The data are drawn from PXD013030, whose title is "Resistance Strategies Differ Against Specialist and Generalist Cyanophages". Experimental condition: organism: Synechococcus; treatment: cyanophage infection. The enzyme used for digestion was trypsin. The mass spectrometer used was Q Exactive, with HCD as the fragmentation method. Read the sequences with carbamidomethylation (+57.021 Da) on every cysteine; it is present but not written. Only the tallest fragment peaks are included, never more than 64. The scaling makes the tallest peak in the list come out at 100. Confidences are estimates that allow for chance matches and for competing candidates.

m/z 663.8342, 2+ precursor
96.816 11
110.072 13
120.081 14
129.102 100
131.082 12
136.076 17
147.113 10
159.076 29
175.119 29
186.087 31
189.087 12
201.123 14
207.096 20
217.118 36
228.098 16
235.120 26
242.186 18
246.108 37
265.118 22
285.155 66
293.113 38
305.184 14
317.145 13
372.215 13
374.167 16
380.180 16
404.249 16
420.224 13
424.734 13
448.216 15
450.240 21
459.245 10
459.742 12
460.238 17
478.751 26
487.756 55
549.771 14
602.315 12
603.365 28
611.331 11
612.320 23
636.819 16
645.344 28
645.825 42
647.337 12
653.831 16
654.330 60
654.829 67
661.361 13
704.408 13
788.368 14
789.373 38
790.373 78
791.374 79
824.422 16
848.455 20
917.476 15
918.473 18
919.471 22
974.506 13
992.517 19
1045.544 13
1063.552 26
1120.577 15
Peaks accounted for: y2 +TS at 207.096 | b2 +HP at 235.120 | b6 at 603.365 | b7 +T at 704.408 | b9 +GS at 848.455 | b9^2 at 424.734 | b11 +SG at 992.517 | b12 +A at 1063.552 | b13 +G at 1120.577 | y2-H2O at 189.087 | y3-H2O at 246.108 | y4-H2O at 317.145 | y5-H2O at 374.167 | b8-H2O^2 at 372.215 | b10-H2O at 917.476 | b10-H2O^2 at 459.245 | b11-H2O at 974.506 | b11-H2O^2 at 487.756 | b12-H2O at 1045.544 | b14-H2O^2 at 602.315 | p-H2O^2 at 654.829 | GAG internal at 186.087 | Imm-H at 110.072 | b10-H2O 13C at 918.473
Plausible peptides: {"HPVVAVTGSSGAGTS": "99%"}
Chemical formula: C55H91N17O21; Monoisotopic mass: 1325.6575 Da; Precursor error: -2.8 ppm; Intensity explained: 33%; Bonds covered: 7 of 14; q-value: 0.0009; Measured neutral mass: 1325.654 Da; Peptide ends: one end was not made by the enzyme; Stretches of unproven order: H1-P2, V3-V6, G8-S9, S10-G11, T14-S15